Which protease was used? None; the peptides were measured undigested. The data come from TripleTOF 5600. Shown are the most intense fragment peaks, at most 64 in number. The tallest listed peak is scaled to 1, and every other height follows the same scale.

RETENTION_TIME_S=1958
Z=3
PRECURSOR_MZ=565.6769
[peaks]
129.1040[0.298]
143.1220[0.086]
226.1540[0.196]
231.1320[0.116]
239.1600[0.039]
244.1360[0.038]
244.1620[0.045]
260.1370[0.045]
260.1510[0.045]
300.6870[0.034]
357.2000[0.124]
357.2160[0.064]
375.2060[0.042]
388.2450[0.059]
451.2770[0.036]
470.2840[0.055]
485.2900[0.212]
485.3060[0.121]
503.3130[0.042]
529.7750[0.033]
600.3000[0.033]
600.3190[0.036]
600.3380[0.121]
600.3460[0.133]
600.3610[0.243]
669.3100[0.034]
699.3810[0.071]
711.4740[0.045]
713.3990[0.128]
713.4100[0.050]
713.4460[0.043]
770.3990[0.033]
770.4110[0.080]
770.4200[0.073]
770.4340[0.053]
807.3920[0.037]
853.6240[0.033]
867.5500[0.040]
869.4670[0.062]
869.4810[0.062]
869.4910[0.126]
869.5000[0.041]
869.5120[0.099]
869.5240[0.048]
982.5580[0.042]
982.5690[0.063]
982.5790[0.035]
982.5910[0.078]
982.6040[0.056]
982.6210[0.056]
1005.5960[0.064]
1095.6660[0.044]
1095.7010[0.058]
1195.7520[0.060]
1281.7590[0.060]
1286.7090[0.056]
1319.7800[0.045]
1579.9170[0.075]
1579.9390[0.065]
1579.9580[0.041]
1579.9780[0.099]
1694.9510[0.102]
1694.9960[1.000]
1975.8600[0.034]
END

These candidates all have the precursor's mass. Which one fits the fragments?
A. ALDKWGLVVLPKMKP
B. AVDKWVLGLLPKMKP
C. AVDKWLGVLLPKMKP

C, peptide AVDKWLGVLLPKMKP. b and y ions matched in the spectrum: 10 for A, 15 for B and 18 for C.

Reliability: almost certain
Fragment matches:
mz,ion
244.1620,y2
375.2060,y3
503.3130,y4
600.3610,y5
300.6870,y5^2
713.4460,y6
357.2160,y6^2
982.6040,y9
1095.7010,y10
1281.7590,y11
600.3190,b5
713.3990,b6
357.2000,b6^2
770.4200,b7
869.4910,b8
982.5690,b9
1095.6660,b10
1579.9390,b14
226.1540,y2-18
485.2900,y4-18
143.1220,a2
1694.9960,parent
470.2840,internal LPKM